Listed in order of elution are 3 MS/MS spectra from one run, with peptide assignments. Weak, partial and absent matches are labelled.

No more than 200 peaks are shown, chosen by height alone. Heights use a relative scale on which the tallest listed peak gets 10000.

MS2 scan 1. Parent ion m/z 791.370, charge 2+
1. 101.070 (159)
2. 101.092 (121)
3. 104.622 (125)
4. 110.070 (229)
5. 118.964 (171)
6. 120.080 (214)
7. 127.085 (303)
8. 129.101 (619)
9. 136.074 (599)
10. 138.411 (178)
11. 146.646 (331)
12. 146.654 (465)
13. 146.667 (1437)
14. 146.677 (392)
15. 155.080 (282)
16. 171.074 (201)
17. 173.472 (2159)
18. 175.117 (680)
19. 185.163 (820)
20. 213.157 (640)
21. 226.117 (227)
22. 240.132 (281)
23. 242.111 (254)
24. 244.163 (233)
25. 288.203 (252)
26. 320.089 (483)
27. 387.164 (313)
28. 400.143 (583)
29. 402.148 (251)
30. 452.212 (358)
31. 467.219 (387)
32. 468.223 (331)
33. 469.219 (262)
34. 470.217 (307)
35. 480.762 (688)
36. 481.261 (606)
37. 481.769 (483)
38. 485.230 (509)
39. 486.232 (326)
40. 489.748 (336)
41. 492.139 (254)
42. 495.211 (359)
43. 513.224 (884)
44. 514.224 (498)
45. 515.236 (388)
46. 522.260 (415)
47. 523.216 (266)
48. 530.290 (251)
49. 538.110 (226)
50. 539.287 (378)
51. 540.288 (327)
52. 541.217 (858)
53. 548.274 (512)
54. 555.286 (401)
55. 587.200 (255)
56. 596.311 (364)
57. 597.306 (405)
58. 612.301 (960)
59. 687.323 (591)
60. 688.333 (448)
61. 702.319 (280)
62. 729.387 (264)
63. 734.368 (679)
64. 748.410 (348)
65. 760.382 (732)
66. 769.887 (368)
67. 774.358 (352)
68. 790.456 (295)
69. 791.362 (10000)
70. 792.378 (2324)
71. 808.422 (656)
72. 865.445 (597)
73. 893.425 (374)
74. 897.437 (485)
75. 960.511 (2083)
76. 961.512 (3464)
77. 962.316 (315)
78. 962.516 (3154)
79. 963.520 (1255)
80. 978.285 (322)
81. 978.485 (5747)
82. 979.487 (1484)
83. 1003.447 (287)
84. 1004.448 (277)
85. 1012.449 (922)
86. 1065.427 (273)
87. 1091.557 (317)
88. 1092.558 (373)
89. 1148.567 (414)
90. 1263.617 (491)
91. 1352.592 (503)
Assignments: 175.12 [y1]; 555.29 [y5]; 612.30 [y6]; 808.42 [y8]; 865.45 [y9]; 978.49 [y10]; 489.75 [y10^2]; 1091.56 [y11]; 320.09 [b3]; 587.20 [b6-17]; 791.36 [prec^2]; 979.49 [y10+i]; 1092.56 [y11+i]
Proposed sequence: DGM[+15.9949]NGLP[+15.9949]GPVGP[+15.9949]P[+15.9949]GPR
Match probability: 15%
Other possibilities: DGM[+15.9949]NGLP[+15.9949]GPVGPP[+15.9949]GP[+15.9949]R, probability 15%; DGM[+15.9949]NGLP[+15.9949]GP[+15.9949]VGPP[+15.9949]GPR, probability 10%
Same sequence; the site is what is uncertain.

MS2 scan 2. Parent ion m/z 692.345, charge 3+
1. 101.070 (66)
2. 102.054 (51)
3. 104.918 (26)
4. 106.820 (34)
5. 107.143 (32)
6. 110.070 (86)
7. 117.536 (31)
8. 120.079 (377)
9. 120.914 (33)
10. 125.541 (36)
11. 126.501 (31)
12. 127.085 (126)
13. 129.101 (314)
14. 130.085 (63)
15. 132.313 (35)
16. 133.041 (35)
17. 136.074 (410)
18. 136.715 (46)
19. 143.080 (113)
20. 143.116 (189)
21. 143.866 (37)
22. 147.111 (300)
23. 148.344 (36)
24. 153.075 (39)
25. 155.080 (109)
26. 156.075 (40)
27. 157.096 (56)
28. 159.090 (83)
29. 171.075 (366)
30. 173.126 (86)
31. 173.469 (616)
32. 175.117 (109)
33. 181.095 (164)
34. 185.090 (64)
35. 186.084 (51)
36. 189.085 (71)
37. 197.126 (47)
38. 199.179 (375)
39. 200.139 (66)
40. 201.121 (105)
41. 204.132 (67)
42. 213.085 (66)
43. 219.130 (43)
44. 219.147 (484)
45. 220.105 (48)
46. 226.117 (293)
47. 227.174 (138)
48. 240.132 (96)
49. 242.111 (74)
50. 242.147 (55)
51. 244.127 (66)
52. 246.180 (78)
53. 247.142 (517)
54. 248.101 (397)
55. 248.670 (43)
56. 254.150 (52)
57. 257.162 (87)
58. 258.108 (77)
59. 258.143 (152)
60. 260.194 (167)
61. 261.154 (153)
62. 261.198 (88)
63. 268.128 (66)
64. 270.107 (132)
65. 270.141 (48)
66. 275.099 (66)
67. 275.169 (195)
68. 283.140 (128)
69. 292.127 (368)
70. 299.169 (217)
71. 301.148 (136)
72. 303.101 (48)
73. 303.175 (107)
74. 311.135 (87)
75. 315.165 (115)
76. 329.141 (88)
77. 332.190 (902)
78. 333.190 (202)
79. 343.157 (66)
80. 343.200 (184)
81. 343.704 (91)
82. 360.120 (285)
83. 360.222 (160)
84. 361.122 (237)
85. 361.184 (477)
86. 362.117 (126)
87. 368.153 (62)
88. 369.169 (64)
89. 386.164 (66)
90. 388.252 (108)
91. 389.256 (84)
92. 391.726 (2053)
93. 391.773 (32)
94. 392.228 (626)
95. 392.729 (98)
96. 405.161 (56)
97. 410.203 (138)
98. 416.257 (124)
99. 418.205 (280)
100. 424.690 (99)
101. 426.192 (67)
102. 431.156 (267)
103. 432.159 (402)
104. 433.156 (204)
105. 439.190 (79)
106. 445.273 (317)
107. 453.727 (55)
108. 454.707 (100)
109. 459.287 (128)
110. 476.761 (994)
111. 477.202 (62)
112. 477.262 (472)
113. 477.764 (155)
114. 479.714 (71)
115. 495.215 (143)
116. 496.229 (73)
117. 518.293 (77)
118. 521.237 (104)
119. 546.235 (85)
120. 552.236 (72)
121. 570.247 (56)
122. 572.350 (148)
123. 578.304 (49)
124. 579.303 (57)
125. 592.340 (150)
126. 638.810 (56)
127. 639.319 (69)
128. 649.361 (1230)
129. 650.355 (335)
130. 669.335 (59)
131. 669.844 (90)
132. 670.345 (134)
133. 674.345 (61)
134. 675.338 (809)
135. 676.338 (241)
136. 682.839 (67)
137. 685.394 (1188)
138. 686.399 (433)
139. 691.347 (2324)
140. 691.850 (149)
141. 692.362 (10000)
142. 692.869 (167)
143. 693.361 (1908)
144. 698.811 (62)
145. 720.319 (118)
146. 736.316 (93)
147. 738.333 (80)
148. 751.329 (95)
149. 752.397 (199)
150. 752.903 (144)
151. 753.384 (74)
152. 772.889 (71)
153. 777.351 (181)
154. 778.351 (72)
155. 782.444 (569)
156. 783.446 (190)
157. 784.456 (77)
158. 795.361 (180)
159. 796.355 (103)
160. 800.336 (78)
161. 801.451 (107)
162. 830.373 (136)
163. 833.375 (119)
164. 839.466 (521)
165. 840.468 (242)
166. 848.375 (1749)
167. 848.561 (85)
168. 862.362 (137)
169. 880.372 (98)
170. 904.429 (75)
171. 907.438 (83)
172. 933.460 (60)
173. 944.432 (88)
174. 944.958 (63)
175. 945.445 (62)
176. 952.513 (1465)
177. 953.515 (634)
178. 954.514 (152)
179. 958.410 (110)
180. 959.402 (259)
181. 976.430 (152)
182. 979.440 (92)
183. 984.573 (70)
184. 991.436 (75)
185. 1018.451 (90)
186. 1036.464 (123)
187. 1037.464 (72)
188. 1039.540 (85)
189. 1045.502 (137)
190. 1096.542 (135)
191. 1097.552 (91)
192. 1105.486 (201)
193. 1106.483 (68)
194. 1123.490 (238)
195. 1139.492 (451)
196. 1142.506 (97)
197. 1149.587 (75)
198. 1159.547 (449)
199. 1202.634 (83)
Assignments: 175.12 [y1]; 303.18 [y3]; 416.26 [y4]; 572.35 [y6]; 685.39 [y7]; 343.20 [y7^2]; 782.44 [y8]; 391.73 [y8^2]; 839.47 [y9]; 952.51 [y10]; 476.76 [y10^2]; 1039.54 [y11]; 669.34 [y15^2]; 753.38 [y17^2]; 244.13 [b3]; 301.15 [b4]; 570.25 [b7]; 738.33 [b9]; 795.36 [b10]; 979.44 [b12]; 1036.46 [b13]; 1123.49 [b14]; 1149.59 [y13-18]; 772.89 [y18-18^2]; 907.44 [y21-18^2]; 226.12 [b3-18]; 283.14 [b4-18]; 495.22 [b6-18]; 552.24 [b7-18]; 720.32 [b9-18]; 777.35 [b10-18]; 1018.45 [b13-18]; 1105.49 [b14-18]; 242.11 [internal AGP[+15.9949]]; 242.15 [internal IGA]; 254.15 [internal VGP]; 258.11 [internal GSP[+15.9949]]; 268.13 [internal P[+15.9949]GP]; 270.11 [internal GPD]; 270.14 [internal P[+15.9949]GV]; 329.14 [internal P[+15.9949]AGS]; 410.20 [internal PAGP[+15.9949]A]; 343.70 [y7^2+i]; 392.23 [y8^2+i]; 392.73 [y8^2+2i]; 477.26 [y10^2+i]; 477.76 [y10^2+2i]; 686.40 [y7+i]; 778.35 [b10-18+i]; 783.45 [y8+i]; 784.46 [y8+2i]; 840.47 [y9+i]; 953.52 [y10+i]; 954.51 [y10+2i]; 1037.46 [b13+i]; 1106.48 [b14-18+i]
Proposed sequence: GSVGPDGPAGP[+15.9949]AGSP[+15.9949]GPP[+15.9949]GVIGAR
Match probability: 70%

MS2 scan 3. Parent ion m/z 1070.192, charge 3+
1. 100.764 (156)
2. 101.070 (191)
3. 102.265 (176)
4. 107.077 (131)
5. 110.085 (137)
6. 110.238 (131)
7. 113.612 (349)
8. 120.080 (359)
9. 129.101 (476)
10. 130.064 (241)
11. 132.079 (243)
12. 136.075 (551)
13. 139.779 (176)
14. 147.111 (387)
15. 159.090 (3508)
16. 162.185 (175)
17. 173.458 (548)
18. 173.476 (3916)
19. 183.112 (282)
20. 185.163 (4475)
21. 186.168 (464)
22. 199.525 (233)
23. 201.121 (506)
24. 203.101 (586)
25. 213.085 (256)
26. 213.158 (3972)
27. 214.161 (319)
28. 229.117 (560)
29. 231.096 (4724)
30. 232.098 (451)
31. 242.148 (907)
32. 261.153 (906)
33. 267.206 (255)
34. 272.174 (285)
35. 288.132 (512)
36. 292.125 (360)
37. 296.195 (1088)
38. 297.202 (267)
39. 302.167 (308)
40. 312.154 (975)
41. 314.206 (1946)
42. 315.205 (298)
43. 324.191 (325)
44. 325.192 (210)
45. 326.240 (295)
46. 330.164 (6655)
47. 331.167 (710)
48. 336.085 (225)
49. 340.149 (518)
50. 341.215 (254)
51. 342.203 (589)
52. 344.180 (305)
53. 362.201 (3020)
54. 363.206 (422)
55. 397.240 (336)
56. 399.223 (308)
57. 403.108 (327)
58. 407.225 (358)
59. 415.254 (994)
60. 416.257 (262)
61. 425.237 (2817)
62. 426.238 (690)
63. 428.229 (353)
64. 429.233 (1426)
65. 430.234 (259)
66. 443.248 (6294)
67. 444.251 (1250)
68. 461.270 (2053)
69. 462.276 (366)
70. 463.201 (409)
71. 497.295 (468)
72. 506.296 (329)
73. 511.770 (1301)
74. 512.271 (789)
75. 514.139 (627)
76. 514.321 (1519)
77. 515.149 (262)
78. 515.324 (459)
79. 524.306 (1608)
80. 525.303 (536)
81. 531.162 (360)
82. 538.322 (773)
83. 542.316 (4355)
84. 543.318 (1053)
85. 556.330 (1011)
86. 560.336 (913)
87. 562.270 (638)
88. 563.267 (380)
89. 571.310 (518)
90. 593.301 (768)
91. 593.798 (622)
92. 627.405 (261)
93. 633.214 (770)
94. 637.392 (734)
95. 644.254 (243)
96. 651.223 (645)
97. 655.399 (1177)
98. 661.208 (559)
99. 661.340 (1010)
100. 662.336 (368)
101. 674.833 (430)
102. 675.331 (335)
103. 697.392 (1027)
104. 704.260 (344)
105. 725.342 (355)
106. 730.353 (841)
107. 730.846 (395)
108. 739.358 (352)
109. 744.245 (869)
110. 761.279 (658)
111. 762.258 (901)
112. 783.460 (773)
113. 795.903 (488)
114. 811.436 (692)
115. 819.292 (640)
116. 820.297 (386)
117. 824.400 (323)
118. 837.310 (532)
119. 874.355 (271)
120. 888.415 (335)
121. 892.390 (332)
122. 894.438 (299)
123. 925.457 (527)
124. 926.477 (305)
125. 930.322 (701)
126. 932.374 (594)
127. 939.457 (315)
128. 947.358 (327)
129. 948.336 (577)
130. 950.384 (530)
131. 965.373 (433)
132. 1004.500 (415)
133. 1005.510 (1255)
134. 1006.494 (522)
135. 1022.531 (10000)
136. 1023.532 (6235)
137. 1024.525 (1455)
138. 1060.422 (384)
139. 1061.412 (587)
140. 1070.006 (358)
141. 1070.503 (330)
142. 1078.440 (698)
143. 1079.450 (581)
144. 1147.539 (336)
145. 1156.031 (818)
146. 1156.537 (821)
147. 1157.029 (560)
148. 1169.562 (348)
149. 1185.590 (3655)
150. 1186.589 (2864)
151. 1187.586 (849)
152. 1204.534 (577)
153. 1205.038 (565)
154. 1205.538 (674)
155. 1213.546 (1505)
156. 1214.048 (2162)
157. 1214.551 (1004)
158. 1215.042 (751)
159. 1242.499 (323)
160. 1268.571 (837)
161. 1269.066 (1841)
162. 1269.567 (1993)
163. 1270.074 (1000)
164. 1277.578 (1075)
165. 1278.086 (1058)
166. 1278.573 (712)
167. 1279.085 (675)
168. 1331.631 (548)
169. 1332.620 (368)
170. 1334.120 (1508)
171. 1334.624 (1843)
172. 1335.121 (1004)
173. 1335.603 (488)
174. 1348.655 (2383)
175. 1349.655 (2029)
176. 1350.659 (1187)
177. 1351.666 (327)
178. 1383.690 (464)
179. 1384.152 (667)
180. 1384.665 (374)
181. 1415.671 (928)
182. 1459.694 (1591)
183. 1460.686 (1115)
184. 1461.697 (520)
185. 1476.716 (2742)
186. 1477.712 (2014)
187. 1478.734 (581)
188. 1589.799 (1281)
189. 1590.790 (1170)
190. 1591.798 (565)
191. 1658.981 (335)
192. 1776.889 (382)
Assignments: 147.11 [y1]; 261.15 [y2]; 362.20 [y3]; 461.27 [y4]; 560.34 [y5]; 697.39 [y6]; 811.44 [y7]; 1022.53 [y9]; 511.77 [y9^2]; 1185.59 [y10]; 593.30 [y10^2]; 1348.66 [y11]; 674.83 [y11^2]; 1476.72 [y12]; 1589.80 [y13]; 1156.03 [y19^2]; 1213.55 [y20^2]; 1277.58 [y21^2]; 1334.12 [y22^2]; 213.16 [b2]; 314.21 [b3]; 443.25 [b4]; 542.32 [b5]; 655.40 [b6]; 783.46 [b7]; 129.10 [y1-18]; 1005.51 [y9-17]; 1331.63 [y11-17]; 1459.69 [y12-17]; 730.35 [y12-17^2]; 1204.53 [y20-18^2]; 1268.57 [y21-18^2]; 1269.07 [y21-17^2]; 296.20 [b3-18]; 425.24 [b4-18]; 524.31 [b5-18]; 637.39 [b6-18]; 1415.67 [b13-18]; 185.16 [a2]; 415.25 [a4]; 514.32 [a5]; 627.41 [a6]; 183.11 [internal VT-18]; 201.12 [internal VT]; 203.10 [internal TE-28]; 213.09 [internal TE-18]; 229.12 [internal EV]; 231.10 [internal TE]; 242.15 [internal IQ]; 288.13 [internal TW]; 292.13 [internal QY]; 312.15 [internal VTE-18]; 324.19 [internal EVI-18]; 330.16 [internal VTE]; 341.22 [internal VIQ]; 342.20 [internal EVI]; 403.11 [internal N[+0.9840]GDD]; 428.23 [internal WIQ]; 429.23 [internal VTEV]; 463.20 [internal PNNH]; 562.27 [internal PNNHV]; 661.34 [internal PNNHVV]; 101.07 [Q immonium]; 120.08 [F immonium]; 136.08 [Y immonium]; 159.09 [W immonium]; 186.17 [a2+i]; 214.16 [b2+i]; 232.10 [internal TE+i]; 331.17 [internal VTE+i]; 363.21 [y3+i]; 416.26 [a4+i]; 426.24 [b4-18+i]; 430.23 [internal VTEV+i]; 444.25 [b4+i]; 462.28 [y4+i]; 512.27 [y9^2+i]; 515.32 [a5+i]; 543.32 [b5+i]; 593.80 [y10^2+i]; 675.33 [y11^2+i]; 1023.53 [y9+i]; 1156.54 [y19^2+i]; 1186.59 [y10+i]; 1187.59 [y10+2i]; 1205.04 [y20-18^2+i]; 1205.54 [y20-18^2+2i]; 1214.05 [y20^2+i]; 1214.55 [y20^2+2i]; 1269.57 [y21-17^2+i]; 1270.07 [y21-17^2+2i]; 1278.09 [y21^2+i]; 1334.62 [y22^2+i]; 1335.12 [y22^2+2i]; 1349.66 [y11+i]; 1350.66 [y11+2i]; 1351.67 [y11+3i]; 1460.69 [y12-17+i]; 1461.70 [y12-17+2i]; 1477.71 [y12+i]; 1590.79 [y13+i]; 1591.80 [y13+2i]
Proposed sequence: LVTEVIQN[+0.9840]GDDFTWIQYYPNNHVVTNK
Match probability: 99%
PTMs: deamidation on N8; Share of listed intensity explained: 77%; Cleavages seen: 19 of 26; Protein: Gastrotropin-like protein (ROHU_003058, A0A498LG54); Protein's organism: Labeo rohita; Residues the ladder does not order: L1-V2, G9-W14, P19-N20

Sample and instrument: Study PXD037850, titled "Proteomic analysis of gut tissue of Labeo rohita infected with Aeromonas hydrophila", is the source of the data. Sample organism: Labeo rohita. Conditions of this sample: material: intestine tissue; treatment: vehicle (PBS injection); time: 48 hours post infection. Proteolytic enzyme: trypsin. Instrument = Orbitrap Fusion; fragmentation = HCD.